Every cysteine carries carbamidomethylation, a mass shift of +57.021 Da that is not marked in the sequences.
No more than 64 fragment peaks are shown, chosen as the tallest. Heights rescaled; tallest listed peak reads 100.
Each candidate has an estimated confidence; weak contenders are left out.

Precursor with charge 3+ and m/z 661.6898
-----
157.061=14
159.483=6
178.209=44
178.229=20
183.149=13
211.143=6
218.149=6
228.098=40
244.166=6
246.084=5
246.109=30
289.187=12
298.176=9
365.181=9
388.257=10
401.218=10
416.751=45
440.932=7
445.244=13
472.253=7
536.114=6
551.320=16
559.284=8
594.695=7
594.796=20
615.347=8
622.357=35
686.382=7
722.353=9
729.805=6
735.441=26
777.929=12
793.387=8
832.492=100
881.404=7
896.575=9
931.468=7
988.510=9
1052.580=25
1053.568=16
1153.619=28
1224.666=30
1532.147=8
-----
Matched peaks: 218.149 [y2+ +AK], 289.187 [y3+ +A], 388.257 [y4+ +V], 551.320 [y5+ +Y], 622.357 [y6+ +A], 735.441 [y7+ +L], 832.492 [y8+ +P], 416.751 [y8++], 1052.580 [y10+ +GY], 1153.619 [y11+ +T], 1224.666 [y12+ +A], 246.109 [b3+ +SSA], 988.510 [b10+], 157.061 [b2-H2O+], 228.098 [b3-H2O+], 183.149 [int PL-CO], 211.143 [int PL], 401.218 [int ASK(gg)], 445.244 [int YPLA], 472.253 [int ASK(gg)A], 615.347 [int PLAYVA]
Call: SSALASK(gg)ATGYPLAYVAAK
ID confidence: firm, 99%
Runners-up: nothing close
Modifications: a diglycine remnant of ubiquitin on K7 | Chemical formula: C89H143N23O28 | Monoisotopic mass: 1982.0473 Da | Precursor mass error: +0.1 ppm | Explained intensity: 67% | Bonds covered: 12 of 18 | Protein: Multifunctional protein CAD (CAD, P27708) | Stretches of unproven order: S1-A3, L4-K7, A18-K19

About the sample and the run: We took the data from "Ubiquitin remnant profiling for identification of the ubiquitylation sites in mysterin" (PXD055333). The sample was prepared from Homo sapiens. Experimental condition: strain: HEK293T; material: cells; genotype: mysterin RING finger and ATPase mutant (H4014N/K2426A/K2775A) overexpression; extract: K-ε-GG ubiquitin remnant peptide enrichment. Digestion was done with trypsin. The instrument was Orbitrap Fusion Lumos, and the fragmentation method was HCD.